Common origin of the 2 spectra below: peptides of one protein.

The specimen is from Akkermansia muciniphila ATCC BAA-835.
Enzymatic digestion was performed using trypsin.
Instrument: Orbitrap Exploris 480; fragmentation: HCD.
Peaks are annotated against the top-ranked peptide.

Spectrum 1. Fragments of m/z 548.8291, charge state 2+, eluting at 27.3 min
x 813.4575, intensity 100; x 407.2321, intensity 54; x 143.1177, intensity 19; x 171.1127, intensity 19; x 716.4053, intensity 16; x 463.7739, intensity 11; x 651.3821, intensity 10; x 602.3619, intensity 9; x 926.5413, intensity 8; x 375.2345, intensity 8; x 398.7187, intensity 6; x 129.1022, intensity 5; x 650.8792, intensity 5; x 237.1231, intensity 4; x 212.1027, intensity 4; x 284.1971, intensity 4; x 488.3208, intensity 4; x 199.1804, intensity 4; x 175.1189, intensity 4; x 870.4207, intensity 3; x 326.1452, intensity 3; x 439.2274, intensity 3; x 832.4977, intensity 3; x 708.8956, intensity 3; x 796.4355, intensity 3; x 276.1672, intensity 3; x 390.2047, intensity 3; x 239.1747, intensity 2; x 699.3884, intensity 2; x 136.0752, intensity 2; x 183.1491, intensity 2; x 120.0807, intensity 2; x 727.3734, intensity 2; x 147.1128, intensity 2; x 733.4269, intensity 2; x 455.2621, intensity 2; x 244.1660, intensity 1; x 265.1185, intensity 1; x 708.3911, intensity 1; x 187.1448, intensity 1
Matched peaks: 175.1189 [y1 +R], 276.1672 [y2 +T], 375.2345 [y3 +V], 488.3208 [y4 +I], 602.3619 [y5 +N], 716.4053 [y6 +N], 813.4575 [y7 +P], 407.2321 [y7++], 926.5413 [y8 +L], 463.7739 [y8++], 171.1127 [b2 +GI], 284.1971 [b3 +L], 796.4355 [y7-NH3], 398.7187 [y7-NH3++], 455.2621 [y8-NH3++], 143.1177 [a2], 212.1027 [internal-PN], 326.1452 [internal-PNN], 439.2274 [internal-LPNN]
Proposed peptides:
1. GILPNNIVTR 99%

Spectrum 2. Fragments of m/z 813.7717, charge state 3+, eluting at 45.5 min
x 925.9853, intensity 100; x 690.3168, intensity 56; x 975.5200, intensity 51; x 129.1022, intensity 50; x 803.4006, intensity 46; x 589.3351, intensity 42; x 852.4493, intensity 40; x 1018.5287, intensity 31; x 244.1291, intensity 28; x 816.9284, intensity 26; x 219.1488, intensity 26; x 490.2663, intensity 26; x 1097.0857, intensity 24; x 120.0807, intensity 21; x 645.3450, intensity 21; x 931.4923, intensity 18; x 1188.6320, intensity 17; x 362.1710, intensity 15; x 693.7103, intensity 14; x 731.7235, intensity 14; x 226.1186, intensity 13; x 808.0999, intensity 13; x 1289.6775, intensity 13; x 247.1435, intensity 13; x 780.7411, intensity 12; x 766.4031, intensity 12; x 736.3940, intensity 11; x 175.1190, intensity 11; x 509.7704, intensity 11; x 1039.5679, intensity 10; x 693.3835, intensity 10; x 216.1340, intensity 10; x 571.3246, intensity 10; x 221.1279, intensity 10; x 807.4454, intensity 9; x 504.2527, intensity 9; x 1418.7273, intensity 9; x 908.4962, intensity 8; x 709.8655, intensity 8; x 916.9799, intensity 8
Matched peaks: 175.1190 [y1 +R], 504.2527 [y5], 690.3168 [y7 +GE], 803.4006 [y8 +L], 931.4923 [y9 +K], 1018.5287 [y10 +S], 509.7704 [y10++], 1188.6320 [y12 +GL], 1289.6775 [y13 +T], 645.3450 [y13++], 1418.7273 [y14 +E], 709.8655 [y14++], 766.4031 [y15++ +L], 816.9284 [y16++ +T], 852.4493 [y17++ +A], 925.9853 [y18++ +F], 975.5200 [y19++ +V], 1039.5679 [y20++ +K], 693.3835 [y20+++], 1097.0857 [y21++ +D], 731.7235 [y21+++], 780.7411 [y22+++ +F], 247.1435 [b2 +VF], 362.1710 [b3 +D], 490.2663 [b4 +K], 589.3351 [b5 +V], 807.4454 [b7 +FA], 908.4962 [b8 +T], 916.9799 [y18-H2O++], 571.3246 [b5-H2O], 219.1488 [a2], 808.0999 [precursor-NH3+++], 216.1340 [internal-SK], 244.1291 [internal-DK], 120.0807 [imm F]
Proposed peptides:
1. VFDKVFATLETGLSKLGENSGAR 99%

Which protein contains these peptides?
site-specific DNA-methyltransferase (adenine-specific) (Amuc_1915, B2UNL2).

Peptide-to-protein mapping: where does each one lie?
VFDKVFATLETGLSKLGENSGAR (118-140), GILPNNIVTR (264-273).

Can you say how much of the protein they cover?
33 of 853 residues (4%).